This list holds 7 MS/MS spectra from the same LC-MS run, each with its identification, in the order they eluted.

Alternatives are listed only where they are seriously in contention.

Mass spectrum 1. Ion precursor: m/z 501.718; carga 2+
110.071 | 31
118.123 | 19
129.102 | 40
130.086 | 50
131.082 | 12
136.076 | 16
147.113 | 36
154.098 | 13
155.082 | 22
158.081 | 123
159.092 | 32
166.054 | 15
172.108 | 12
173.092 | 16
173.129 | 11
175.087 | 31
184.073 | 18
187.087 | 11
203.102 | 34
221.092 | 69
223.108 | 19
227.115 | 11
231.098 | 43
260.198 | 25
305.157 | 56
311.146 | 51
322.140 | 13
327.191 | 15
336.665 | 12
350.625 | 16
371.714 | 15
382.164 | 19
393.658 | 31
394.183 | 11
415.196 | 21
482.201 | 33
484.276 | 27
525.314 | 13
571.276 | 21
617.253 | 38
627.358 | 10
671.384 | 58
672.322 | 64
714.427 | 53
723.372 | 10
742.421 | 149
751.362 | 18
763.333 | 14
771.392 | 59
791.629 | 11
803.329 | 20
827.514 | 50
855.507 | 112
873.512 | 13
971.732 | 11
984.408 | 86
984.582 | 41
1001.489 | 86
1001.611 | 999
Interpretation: QAWDSSTAH
Certainty: good, 90%
Ion assignments:
m/z 110.071: Imm-H
m/z 159.092: Imm-W
m/z 172.108: a2
m/z 227.115: y2
m/z 415.196: y4
m/z 617.253: y6
m/z 803.329: y7

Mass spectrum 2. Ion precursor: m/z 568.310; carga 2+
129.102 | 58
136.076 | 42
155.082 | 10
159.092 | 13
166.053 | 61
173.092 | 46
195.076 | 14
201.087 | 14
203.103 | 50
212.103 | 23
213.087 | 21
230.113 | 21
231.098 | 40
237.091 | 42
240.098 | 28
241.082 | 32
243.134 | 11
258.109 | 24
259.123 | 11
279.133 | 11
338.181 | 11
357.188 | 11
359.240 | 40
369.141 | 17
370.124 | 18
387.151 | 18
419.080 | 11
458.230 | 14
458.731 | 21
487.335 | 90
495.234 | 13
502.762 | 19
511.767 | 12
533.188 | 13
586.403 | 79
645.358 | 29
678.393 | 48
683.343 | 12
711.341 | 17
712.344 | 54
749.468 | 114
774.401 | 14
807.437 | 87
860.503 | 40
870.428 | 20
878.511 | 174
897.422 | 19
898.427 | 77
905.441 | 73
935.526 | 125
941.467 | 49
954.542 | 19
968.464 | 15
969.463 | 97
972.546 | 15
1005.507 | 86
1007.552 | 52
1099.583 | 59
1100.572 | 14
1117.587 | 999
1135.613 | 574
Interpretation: AEKEQVIRY
Certainty: good, 90%
Ion assignments:
m/z 136.076: Imm-Y
m/z 173.092: a2
m/z 201.087: b2
m/z 338.181: y2
m/z 458.230: b4
m/z 678.393: y5
m/z 807.437: y6
m/z 935.526: y7
m/z 954.542: b8
m/z 1135.613: precursor
Further peaks fit a co-eluting peptide: QEEYVKRAL, charge 2, m/z 568.31; its peaks: b2 258.109, y3 359.240, b3 387.151, y4 487.335, y5 586.403, y6 749.468, y7 878.511, y8 1007.552

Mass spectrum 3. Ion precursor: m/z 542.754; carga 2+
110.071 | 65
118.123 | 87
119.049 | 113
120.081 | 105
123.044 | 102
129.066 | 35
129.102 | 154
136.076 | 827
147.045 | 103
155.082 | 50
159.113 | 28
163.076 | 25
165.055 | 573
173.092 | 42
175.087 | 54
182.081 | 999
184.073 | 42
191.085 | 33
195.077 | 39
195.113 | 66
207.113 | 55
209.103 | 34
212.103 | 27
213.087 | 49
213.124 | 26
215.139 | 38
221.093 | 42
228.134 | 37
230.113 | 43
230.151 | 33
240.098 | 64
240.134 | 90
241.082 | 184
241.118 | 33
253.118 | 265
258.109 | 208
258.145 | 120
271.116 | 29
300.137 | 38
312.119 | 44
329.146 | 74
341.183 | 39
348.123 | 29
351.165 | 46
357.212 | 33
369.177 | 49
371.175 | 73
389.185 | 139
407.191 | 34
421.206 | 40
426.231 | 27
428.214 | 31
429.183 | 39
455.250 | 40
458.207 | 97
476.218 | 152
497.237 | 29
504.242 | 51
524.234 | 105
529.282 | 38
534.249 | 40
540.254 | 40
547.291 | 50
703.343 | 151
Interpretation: KEMSVQEAY
Certainty: firm, 99%
Ion assignments:
m/z 136.076: Imm-Y
m/z 182.081: y1
m/z 228.134: int VQ
m/z 230.113: int QE-CO
m/z 230.151: a2
m/z 240.098: int QE-H2O
m/z 240.134: b2-H2O
m/z 241.118: b2-NH3
m/z 253.118: y2
m/z 258.109: int QE
m/z 258.145: b2
m/z 329.146: int QEA
m/z 348.123: int EMS
m/z 371.175: b3-H2O
m/z 389.185: b3
m/z 428.214: int VQEA
m/z 458.207: b4-H2O
m/z 476.218: b4
m/z 703.343: b6

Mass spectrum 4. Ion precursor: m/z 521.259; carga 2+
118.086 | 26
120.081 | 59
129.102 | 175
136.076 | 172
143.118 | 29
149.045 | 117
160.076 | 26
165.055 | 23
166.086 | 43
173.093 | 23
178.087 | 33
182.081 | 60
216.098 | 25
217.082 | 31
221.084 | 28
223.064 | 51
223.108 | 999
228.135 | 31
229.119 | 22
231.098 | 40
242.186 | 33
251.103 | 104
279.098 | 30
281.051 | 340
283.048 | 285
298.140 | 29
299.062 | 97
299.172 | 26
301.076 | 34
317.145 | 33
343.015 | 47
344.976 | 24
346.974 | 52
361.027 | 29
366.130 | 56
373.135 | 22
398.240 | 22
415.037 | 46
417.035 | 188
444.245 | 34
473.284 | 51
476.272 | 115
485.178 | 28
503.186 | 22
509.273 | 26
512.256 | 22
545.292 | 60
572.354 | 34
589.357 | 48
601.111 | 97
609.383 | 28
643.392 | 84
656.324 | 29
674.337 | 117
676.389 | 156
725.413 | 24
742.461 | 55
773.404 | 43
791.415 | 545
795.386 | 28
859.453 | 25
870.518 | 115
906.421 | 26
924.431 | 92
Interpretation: SYDSIKTEV
Certainty: firm, 99%
Ion assignments:
m/z 118.086: y1
m/z 136.076: Imm-Y
m/z 223.108: a2
m/z 229.119: y2-H2O
m/z 231.098: int TE
m/z 242.186: int IK
m/z 251.103: b2
m/z 279.098: int YD
m/z 366.130: b3
m/z 444.245: int DSIK
m/z 476.272: y4
m/z 512.256: precursor-H2O++
m/z 589.357: y5
m/z 676.389: y6
m/z 773.404: y7-H2O
m/z 791.415: y7
m/z 795.386: b7
m/z 906.421: b8-H2O
m/z 924.431: b8

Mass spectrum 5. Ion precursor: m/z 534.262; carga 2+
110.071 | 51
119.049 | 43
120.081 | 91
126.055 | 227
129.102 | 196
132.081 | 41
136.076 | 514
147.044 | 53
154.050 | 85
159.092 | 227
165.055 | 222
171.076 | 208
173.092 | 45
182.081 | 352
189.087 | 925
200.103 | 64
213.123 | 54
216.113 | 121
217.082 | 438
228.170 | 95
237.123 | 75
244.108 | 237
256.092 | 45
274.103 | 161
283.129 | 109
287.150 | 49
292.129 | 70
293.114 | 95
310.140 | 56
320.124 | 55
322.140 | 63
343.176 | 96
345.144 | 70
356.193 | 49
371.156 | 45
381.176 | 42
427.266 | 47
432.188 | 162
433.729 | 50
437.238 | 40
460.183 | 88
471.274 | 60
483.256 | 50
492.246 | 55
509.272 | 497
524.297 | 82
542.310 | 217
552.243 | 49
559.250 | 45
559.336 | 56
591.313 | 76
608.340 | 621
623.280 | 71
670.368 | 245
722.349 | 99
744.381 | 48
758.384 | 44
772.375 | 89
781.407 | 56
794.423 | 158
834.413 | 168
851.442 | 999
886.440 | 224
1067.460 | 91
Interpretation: SEGWVKAQY
Certainty: firm, 99%
Ion assignments:
m/z 136.076: Imm-Y
m/z 159.092: Imm-W
m/z 182.081: y1
m/z 189.087: a2
m/z 200.103: int AQ
m/z 216.113: int GW-CO
m/z 217.082: b2
m/z 228.170: int VK
m/z 244.108: int GW
m/z 256.092: b3-H2O
m/z 274.103: b3
m/z 292.129: y2-H2O
m/z 293.114: y2-NH3
m/z 310.140: y2
m/z 343.176: int GWV
m/z 381.176: y3
m/z 427.266: int VKAQ
m/z 432.188: a4
m/z 460.183: b4
m/z 471.274: int GWVK
m/z 492.246: y4-NH3
m/z 509.272: y4
m/z 559.250: b5
m/z 591.313: y5-NH3
m/z 608.340: y5
m/z 758.384: b7
m/z 794.423: y6
m/z 834.413: y7-NH3
m/z 851.442: y7
m/z 886.440: b8

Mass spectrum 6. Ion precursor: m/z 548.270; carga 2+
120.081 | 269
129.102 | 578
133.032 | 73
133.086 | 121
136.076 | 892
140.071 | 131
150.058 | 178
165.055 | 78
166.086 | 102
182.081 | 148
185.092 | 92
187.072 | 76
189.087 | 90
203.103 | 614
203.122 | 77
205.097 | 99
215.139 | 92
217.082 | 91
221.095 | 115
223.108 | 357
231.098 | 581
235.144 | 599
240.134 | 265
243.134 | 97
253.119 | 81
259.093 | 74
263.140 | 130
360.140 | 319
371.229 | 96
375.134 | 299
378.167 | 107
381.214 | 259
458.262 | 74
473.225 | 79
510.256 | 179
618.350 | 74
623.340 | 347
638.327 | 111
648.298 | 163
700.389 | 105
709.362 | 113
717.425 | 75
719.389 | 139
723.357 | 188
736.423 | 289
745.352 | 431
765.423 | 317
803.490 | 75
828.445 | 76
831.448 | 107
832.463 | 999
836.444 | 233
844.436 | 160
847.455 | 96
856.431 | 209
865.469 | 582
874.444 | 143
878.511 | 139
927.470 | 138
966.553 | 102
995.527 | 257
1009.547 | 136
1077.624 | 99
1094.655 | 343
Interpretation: TEELNQKSF
Certainty: firm, 99%
Ion assignments:
m/z 120.081: Imm-F
m/z 166.086: y1
m/z 203.103: a2
m/z 231.098: b2
m/z 253.119: y2
m/z 360.140: b3
m/z 381.214: y3
m/z 473.225: b4

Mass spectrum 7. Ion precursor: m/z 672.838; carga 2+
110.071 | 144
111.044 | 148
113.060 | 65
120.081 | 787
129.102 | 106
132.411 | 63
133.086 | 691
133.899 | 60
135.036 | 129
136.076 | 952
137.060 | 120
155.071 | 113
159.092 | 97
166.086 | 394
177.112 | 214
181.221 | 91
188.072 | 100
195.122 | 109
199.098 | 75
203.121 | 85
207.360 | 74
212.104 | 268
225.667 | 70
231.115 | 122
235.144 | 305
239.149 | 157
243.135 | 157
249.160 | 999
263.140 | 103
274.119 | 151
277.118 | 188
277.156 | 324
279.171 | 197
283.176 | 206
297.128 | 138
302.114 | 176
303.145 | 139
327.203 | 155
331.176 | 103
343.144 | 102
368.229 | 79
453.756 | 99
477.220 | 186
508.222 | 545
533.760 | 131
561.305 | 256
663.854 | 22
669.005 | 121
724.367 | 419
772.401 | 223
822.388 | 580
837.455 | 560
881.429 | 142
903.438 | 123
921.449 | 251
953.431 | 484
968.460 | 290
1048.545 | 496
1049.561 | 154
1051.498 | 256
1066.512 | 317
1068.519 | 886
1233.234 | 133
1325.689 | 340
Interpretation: IYFGKDIPNMF
Certainty: firm, 99%
Ion assignments:
m/z 120.081: Imm-F
m/z 136.076: Imm-Y
m/z 166.086: y1
m/z 212.104: int PN
m/z 249.160: a2
m/z 277.156: b2
m/z 297.128: y2
m/z 343.144: int PNM
m/z 508.222: y4
m/z 724.367: b6
m/z 837.455: b7
m/z 903.438: y8-H2O
m/z 921.449: y8
m/z 1048.545: b9
m/z 1051.498: y9-NH3
m/z 1068.519: y9

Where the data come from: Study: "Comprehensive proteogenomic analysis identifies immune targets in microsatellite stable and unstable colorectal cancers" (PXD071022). The sample was prepared from Homo sapiens. No digest: the peptides were measured without adding a protease. The data come from Orbitrap Ascend.